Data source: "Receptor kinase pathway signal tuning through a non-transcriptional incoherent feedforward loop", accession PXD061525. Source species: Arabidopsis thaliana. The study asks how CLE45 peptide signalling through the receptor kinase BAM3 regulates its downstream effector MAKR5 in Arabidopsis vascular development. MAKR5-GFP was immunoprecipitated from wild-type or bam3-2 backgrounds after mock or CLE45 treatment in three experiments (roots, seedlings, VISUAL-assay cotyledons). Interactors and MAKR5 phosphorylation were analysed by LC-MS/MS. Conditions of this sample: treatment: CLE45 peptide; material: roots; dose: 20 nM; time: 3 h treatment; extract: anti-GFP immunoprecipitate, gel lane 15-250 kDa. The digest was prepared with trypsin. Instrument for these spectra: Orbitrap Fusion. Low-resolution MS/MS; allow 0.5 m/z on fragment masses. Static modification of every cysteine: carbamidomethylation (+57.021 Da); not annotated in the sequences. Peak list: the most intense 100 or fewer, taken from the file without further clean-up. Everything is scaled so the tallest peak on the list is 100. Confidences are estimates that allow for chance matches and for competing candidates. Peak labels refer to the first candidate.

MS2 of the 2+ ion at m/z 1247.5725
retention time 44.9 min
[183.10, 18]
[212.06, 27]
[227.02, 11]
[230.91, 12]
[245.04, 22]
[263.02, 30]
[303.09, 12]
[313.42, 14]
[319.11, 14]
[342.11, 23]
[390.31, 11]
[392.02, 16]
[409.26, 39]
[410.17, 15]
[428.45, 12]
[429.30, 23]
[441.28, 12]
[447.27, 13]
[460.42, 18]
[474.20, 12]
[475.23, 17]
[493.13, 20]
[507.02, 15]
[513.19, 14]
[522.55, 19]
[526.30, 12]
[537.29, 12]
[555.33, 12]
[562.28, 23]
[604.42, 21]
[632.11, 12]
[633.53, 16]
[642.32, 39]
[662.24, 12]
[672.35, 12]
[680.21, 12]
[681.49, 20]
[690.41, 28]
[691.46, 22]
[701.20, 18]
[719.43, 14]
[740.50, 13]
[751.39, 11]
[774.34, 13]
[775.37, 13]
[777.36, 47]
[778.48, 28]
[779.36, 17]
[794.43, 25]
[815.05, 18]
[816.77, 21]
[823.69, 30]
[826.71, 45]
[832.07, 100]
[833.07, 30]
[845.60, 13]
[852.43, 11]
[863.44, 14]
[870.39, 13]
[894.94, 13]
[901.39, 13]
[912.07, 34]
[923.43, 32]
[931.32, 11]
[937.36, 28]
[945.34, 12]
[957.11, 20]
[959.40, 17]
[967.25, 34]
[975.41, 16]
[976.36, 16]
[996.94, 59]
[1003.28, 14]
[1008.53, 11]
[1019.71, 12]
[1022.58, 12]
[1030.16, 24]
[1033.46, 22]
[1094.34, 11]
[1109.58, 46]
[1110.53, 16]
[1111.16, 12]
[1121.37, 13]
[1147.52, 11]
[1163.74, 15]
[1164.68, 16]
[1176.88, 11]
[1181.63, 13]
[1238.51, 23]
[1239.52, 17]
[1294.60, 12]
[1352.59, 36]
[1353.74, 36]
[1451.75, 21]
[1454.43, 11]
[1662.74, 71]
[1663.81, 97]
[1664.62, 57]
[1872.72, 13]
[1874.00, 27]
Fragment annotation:
409.26: y3
680.21: y6
794.43: y7
923.43: y8
1109.58: y10
1352.59: y12
1451.75: y13
1662.74: y15
832.07: y15^2
493.13: b4
777.36: y7-NH3
475.23: b4-H2O
701.20: b6-H2O
901.39: a8
410.17: y3 M+1
778.48: y7-NH3 M+1
1110.53: y10 M+1
1353.74: y12 M+1
Peptide: ETFDEPIPNVNEGEENASIAYR [0.99]
Explained intensity: 27%
Bond coverage: 9 of 21
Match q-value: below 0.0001
Neutral mass: 2493.130 Da